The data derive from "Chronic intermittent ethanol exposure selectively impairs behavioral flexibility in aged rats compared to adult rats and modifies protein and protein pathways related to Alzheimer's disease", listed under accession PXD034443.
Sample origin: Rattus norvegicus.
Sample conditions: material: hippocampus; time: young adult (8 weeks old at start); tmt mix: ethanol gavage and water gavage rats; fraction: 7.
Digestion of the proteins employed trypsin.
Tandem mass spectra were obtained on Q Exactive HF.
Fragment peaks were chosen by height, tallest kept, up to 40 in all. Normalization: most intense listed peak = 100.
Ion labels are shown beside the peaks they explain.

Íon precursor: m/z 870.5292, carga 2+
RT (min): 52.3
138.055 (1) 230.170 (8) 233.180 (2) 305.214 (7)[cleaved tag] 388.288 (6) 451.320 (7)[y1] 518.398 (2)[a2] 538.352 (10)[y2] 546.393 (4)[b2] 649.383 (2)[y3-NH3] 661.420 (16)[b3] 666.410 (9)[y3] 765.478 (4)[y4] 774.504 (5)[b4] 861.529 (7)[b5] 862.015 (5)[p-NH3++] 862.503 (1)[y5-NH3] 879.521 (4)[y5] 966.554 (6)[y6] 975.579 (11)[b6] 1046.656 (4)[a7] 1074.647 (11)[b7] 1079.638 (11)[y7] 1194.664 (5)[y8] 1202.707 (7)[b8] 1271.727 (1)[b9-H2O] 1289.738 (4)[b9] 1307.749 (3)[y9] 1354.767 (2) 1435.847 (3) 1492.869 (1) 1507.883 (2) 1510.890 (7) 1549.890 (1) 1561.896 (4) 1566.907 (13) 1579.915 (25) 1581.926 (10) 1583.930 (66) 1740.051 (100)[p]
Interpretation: K[TMTpro]LDLSNVQSK[TMTpro], probability 65%; alternatively [TMTpro]-KLDLSNVQSK[TMTpro], probability 35%
Same sequence; the site is what is uncertain.
Source protein: Microtubule-associated protein tau (Mapt, P19332) | Position in protein: 592-601 | Precursor neutral mass: 1739.044 Da